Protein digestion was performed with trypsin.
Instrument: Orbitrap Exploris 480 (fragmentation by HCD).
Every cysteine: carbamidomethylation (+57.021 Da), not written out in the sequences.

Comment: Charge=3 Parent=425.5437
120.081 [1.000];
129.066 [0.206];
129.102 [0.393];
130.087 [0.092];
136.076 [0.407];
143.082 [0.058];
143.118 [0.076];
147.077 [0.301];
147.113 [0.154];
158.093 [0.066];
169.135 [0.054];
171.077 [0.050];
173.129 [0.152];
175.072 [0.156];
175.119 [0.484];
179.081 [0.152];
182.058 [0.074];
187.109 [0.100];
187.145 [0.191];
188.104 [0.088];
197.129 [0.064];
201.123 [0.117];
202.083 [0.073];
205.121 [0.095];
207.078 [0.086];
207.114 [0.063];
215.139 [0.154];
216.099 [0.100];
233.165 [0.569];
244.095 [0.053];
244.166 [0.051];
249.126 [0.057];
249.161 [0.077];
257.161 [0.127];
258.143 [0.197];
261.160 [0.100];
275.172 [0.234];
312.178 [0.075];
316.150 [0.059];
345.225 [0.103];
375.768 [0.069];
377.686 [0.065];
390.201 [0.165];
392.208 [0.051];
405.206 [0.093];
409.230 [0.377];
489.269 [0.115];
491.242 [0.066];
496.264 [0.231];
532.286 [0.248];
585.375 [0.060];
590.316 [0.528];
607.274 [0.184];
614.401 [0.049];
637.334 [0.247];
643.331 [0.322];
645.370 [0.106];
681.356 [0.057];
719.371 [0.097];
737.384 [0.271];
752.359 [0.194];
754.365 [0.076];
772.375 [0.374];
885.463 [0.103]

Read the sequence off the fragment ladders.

The precursor m/z of 425.5437 at charge 3+ translates to a neutral mass of 1273.609 Da.

y series | from C-terminus | start H2O + H+ (19.018):
y1 175.119: +156.101 = R
y2 312.178: +137.059 = H
y3 409.230: +97.052 = P
y4 496.264: +87.034 = S
y5 643.331: +147.067 = F
y6 772.375: +129.044 = E
y7 885.463: +113.088 = L/I
MH+ minus the last y ion: 389.15 = a gap of unknown composition

Putting the steps together: [gap 389.15]LEFSPHR. This is not a full sequence. I and L are not distinguished.

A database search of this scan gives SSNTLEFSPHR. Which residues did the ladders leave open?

SSNT weighs 389.155, for the gap of 389.15.
Peptide mass: 1273.605 Da (calculated).

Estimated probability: 0.99
Annotation:
m/z 120.08: immonium F
m/z 175.12: y1
m/z 409.23: y3
m/z 772.38: y6
m/z 643.33: y5
m/z 147.08: a2
m/z 496.26: y4
m/z 390.20: int LEF
m/z 175.07: b2
m/z 885.46: y7
m/z 205.12: y3 2+
m/z 754.37: y6-H2O
m/z 312.18: y2
m/z 158.09: y1-NH3
m/z 377.69: y6-H2O 2+
m/z 392.21: y3-NH3